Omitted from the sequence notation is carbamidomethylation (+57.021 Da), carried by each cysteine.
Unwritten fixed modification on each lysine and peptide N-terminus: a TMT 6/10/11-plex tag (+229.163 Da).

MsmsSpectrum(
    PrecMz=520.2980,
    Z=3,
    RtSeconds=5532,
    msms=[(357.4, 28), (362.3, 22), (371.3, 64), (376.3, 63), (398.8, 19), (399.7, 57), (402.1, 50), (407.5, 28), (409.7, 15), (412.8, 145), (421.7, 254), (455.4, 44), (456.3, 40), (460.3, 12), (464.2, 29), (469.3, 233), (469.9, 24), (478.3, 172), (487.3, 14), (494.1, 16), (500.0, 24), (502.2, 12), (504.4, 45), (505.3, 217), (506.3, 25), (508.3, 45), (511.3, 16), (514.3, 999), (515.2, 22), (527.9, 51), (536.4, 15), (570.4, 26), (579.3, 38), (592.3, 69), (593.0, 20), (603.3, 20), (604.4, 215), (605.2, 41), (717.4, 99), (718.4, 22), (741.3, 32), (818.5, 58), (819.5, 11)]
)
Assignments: 371.3 = b(5)++; 376.3 = y(1); 402.1 = b(2); 412.8 = b(6)-H2O++; 421.7 = b(6)++; 469.3 = b(7)-H2O++ or y(6)-H2O++; 478.3 = b(7)++ or y(6)++; 505.3 = y(2); 506.3 = y(2) iso1; 514.3 = prec-H2O+++; 527.9 = b(8)++; 579.3 = y(8)++; 592.3 = b(9)++; 604.4 = y(3); 605.2 = y(3) iso1; 717.4 = y(4); 718.4 = y(4) iso1; 741.3 = b(5); 818.5 = y(5); 819.5 = y(5) iso1
Peptide call: GDTTHTLVEK
Assignment confidence: 0.99
Close rivals: none in contention
Error: -3.0 ppm
Backbone bonds with an ion: 6 of 9
Protein: 4-hydroxyphenylpyruvate dioxygenase (Hpd, P32755)
Protein's organism: Rattus norvegicus
Measured neutral mass: 1557.872 Da
Residues the ladder does not order: G1-D2, T3-H5

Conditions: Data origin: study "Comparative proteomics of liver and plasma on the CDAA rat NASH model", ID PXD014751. Species of origin: Rattus norvegicus. The sample: strain: Han Wistar (RjHan:WI); time: 12 weeks on diet; diet: CDAA and CSAA animals mixed in one TMT plex. Protein digestion was performed with trypsin. Data were collected with CID fragmentation on Orbitrap Fusion Lumos. Fragments were measured at unit resolution, so match them within 0.5 m/z.